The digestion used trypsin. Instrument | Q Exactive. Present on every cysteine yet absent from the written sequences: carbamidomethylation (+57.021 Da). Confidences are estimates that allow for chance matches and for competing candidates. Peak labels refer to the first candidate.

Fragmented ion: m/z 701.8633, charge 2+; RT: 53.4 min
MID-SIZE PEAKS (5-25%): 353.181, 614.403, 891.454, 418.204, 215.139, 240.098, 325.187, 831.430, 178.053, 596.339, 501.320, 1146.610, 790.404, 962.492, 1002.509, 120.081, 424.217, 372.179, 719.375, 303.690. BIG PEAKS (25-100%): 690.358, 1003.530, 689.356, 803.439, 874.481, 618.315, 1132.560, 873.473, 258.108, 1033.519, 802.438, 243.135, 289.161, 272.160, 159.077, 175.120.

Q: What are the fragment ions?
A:
689.356 y7
618.315 y6
873.473 y9
802.438 y8
289.161 y3
272.160 b3
159.077 b2
175.120 y1
418.204 y4
1002.509 y10
372.179 int(LEE)

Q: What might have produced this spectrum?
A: SALEEALASLEGGR 0.99

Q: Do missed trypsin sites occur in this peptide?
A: There are none.

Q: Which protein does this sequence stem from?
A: Cystathionine gamma-synthase (RAM_41635, A0A9R0UD79), residues 62 to 75.